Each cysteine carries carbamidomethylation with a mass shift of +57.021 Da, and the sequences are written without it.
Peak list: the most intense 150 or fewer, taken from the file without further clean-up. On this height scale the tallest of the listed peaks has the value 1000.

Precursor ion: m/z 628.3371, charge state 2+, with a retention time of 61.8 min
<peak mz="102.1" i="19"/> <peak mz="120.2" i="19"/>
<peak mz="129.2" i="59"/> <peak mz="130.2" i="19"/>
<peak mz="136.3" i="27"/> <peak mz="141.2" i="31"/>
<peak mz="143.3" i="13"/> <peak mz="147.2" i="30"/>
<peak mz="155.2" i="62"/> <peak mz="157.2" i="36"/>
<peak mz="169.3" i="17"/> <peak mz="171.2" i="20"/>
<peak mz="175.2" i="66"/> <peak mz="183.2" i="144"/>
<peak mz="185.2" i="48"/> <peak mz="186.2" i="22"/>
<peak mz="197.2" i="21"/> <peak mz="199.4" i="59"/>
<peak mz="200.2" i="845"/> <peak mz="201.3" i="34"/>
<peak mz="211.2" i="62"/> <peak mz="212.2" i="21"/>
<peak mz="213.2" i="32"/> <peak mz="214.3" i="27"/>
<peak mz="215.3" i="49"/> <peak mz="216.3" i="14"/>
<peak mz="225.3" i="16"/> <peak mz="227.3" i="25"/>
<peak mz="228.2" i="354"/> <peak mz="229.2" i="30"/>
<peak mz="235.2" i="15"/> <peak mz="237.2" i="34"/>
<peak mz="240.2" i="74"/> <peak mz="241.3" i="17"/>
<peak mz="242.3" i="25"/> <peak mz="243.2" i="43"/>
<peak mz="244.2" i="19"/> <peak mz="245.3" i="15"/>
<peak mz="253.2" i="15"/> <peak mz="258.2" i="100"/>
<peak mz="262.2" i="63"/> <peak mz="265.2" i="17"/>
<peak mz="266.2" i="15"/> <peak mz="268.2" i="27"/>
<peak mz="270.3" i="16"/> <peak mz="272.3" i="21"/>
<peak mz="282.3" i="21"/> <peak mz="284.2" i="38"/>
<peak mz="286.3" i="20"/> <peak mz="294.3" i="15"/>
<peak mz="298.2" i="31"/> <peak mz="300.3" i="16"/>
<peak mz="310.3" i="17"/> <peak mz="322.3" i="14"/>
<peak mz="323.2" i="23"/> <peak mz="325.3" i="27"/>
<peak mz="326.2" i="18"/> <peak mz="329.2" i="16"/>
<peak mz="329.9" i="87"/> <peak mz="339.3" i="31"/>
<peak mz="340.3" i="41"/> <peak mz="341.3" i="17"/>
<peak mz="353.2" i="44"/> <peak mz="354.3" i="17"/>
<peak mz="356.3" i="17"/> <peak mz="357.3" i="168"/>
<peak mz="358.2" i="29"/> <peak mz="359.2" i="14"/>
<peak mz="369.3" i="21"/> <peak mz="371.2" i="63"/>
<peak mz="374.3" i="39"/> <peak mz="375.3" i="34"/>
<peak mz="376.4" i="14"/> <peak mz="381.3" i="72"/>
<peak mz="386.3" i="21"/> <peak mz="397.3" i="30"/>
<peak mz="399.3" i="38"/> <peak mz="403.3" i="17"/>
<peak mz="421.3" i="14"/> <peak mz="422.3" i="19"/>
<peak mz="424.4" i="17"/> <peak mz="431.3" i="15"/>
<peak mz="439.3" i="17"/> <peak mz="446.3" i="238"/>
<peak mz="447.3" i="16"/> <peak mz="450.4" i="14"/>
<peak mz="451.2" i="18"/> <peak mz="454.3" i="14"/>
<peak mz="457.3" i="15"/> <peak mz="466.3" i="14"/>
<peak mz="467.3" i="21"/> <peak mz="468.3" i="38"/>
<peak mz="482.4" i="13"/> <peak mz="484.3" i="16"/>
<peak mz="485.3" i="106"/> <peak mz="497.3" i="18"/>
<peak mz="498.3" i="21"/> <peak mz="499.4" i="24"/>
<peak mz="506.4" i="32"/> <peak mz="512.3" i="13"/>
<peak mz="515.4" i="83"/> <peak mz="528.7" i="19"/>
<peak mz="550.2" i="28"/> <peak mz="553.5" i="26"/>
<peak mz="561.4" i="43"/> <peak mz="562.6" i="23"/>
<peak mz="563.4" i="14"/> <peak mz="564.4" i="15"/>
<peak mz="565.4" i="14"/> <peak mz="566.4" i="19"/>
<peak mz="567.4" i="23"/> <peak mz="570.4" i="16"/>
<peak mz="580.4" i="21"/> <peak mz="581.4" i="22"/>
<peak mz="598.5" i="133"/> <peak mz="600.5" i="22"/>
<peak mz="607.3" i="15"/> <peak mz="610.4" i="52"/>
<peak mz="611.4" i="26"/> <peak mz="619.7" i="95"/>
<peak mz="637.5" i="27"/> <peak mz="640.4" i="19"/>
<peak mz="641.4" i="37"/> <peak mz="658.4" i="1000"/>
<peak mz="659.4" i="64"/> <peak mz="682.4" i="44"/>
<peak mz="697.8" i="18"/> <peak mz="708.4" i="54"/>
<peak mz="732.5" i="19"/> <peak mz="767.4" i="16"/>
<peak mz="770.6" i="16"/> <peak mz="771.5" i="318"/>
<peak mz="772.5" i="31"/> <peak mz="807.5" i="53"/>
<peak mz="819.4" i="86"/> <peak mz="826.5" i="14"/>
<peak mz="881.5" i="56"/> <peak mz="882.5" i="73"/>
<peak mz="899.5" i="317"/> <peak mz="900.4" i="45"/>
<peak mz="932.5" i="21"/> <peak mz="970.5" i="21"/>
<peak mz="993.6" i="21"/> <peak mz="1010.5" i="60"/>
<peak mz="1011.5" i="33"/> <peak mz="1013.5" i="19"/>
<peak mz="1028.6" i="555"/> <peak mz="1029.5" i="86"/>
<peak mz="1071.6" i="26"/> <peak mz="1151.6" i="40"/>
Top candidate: NIEQLPDAISR (0.99)
Modifications: none
Share of listed intensity explained: 61%
Cleavages seen: 9 of 10
Measured neutral mass: 1254.660 Da
Peak labels: 157.2 y1-H2O, 175.2 y1, 200.2 a2, 211.2 b2-NH3, 228.2 b2, 262.2 y2, 329.9 y6++, 339.3 b3-H2O, 340.3 b3-NH3, 357.3 b3, 375.3 y3, 446.3 y4, 447.3 y4 13C, 467.3 b4-H2O, 468.3 b4-NH3, 485.3 b4, 561.4 y5, 580.4 b5-H2O, 581.4 b5-NH3, 598.5 b5, 619.7 parent-H2O++, 641.4 y6-NH3, 658.4 y6, 659.4 y6 13C, 771.5 y7, 772.5 y7 13C, 881.5 b8, 882.5 y8-NH3, 899.5 y8, 900.4 y8 13C, 1028.6 y9, 1029.5 y9 13C

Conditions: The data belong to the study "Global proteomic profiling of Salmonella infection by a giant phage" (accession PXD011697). organism=Salmonella phage SPN3US. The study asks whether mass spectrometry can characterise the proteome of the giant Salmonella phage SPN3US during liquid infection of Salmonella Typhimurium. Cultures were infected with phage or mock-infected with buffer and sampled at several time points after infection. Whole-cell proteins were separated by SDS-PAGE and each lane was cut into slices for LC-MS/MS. Sample details: material: cells; medium: M9CA medium with glucose. Digestion was done with trypsin. Data acquired on Orbitrap Fusion Lumos. Fragment m/z values are accurate only to about 0.5.